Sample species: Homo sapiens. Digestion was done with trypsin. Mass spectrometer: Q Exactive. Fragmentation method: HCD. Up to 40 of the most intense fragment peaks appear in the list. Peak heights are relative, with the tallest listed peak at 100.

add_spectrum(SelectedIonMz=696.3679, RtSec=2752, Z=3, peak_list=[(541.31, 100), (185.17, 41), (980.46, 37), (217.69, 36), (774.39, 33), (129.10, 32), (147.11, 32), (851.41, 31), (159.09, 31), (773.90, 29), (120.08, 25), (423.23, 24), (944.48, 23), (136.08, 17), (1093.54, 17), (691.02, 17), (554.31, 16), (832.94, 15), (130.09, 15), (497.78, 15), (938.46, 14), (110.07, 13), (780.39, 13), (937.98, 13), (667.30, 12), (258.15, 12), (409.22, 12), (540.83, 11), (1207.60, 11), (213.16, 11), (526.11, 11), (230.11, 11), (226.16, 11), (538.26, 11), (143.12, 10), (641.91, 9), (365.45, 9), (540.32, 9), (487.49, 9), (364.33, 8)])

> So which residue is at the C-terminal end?
K, lysine.

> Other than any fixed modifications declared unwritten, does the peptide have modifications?
Nope.

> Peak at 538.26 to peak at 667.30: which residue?
That is a gap of 129.04, so it matches glutamate (E) (residue mass 129.04).

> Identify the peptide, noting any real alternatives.
LVGRDPKNNLEALEDFEK [99%]

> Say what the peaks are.
y1 (147.11), y3 (423.23), y4 (538.26), y5 (667.30), y6 (780.39), y7 (851.41), y8 (980.46), y9 (1093.54), y10 (1207.60), y13 2+ (773.90), y16 2+ (937.98), b2 (213.16), b5 (541.31), b9 2+ (497.78), b10 2+ (554.31), b15 2+ (832.94), y1-H2O (129.10), y1-NH3 (130.09), y2-H2O (258.15), a2 (185.17), internal-PK (226.16), imm(F) (120.08)

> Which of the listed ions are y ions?
y1, y3, y4, y5, y6, y7, y8, y9, y10, y13 and y16.

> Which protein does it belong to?
Lipocalin-1 (LCN1, P31025), residues 133 to 150.

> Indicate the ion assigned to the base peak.
For m/z 541.31, the assignment is b5: the first 5 residues (LVGRD), charge 1+.

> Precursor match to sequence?
We calculate m/z 696.3638, so the error is +5.9 ppm.